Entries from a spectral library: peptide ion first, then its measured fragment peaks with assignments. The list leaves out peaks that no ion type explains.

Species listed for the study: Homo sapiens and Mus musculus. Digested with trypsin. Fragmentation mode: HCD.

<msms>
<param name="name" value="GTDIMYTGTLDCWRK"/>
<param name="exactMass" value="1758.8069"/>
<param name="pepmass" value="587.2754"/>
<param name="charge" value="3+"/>
<x>129.102 130.087 131.082 136.076 141.066 147.113 159.077 201.124 229.119 256.093 267.115 274.104 295.110 489.747 531.265 540.267 592.302 621.800 687.327 820.412 978.489 1079.535 1242.596</x>
<h>63 34 59 55 54 39 46 56 45 75 49 49 18 20 23 41 30 62 42 36 75 100 48</h>
<label>"y_1-H2O" "y_1-NH3" "a_2" "imm. Y" "b_2-H2O" "y_1" "b_2" "DI-CO internal" "DI internal" "b_3-H2O" "MY-CO internal" "b_3" "MY internal" "y_8^2+" "y_9-H2O^2+" "y_9^2+" "y_4" "y_10^2+" "y_11^2+" "y_6" "y_8" "y_9" "y_10"</label>
</msms>
Confidence in the match: 0.99

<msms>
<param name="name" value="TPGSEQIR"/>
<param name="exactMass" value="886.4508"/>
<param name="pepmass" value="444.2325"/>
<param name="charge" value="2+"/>
<x>112.087 127.087 145.060 155.081 158.092 171.113 175.119 181.097 199.108 238.118 242.115 256.129 271.176 288.203 343.161 384.704 393.708 399.235 416.261 435.229 499.211 545.303 632.336 671.352 689.357 786.410</x>
<h>1 5 1 9 2 23 18 2 11 2 1 2 1 6 1 11 100 1 6 4 1 7 21 3 87 18</h>
<label>"imm. R-NH3" "PG-CO internal" "GS internal" "PG internal" "y_1-NH3" "a_2" "y_1" "b_2-H2O" "b_2" "b_3-H2O" "PGS internal" "b_3" "y_2-NH3" "y_2" "b_4" "y_7-H2O^2+" "y_7^2+" "y_3-NH3" "y_3" "p-H2O^2+" "PGSEQ internal" "y_4" "y_5" "y_6-H2O" "y_6" "y_7"</label>
</msms>
Confidence in the match: 0.99

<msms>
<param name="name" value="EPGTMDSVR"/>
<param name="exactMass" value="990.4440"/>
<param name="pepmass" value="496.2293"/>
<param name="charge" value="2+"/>
<x>131.081 141.066 155.082 158.093 159.076 175.119 199.107 209.092 227.102 256.129 274.188 284.123 295.140 304.146 361.219 367.160 374.175 422.702 431.708 458.236 459.221 476.245 589.276 607.286 708.333 747.343 765.354 862.403</x>
<h>59 7 6 5 18 30 16 80 10 2 6 3 4 5 50 36 19 8 16 6 4 100 4 98 14 16 85 2</h>
<label>"GT-CO internal" "GT-H2O internal" "PG internal" "y_1-NH3" "GT internal" "y_1" "a_2" "b_2-H2O" "b_2" "a_3" "y_2" "b_3" "y_5-H2O^2+" "y_5^2+" "y_3" "b_4-H2O" "y_7-H2O^2+" "y_8-H2O^2+" "y_8^2+" "y_4-H2O" "y_4-NH3" "y_4" "y_5-H2O" "y_5" "y_6" "y_7-H2O" "y_7" "y_8"</label>
</msms>
Confidence in the match: 0.99

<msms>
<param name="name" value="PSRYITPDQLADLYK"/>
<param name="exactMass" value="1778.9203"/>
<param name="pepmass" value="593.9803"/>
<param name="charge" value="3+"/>
<x>129.103 130.087 136.076 147.113 185.093 213.088 309.174 531.781 609.320 617.338 700.378 718.386 722.406 798.411 833.448 850.475 930.460 965.486 1058.525 1062.532</x>
<h>67 39 77 100 24 33 18 23 53 30 24 78 27 20 26 24 43 35 19 37</h>
<label>"y_1-H2O" "y_1-NH3" "imm. Y" "y_1" "b_2" "PD internal" "b_5^2+" "y_9^2+" "y_5" "b_5" "b_6-H2O" "b_6" "y_6" "y_13^2+" "y_7-NH3" "y_7" "b_8" "y_8" "b_9" "y_9"</label>
</msms>
Confidence in the match: 0.99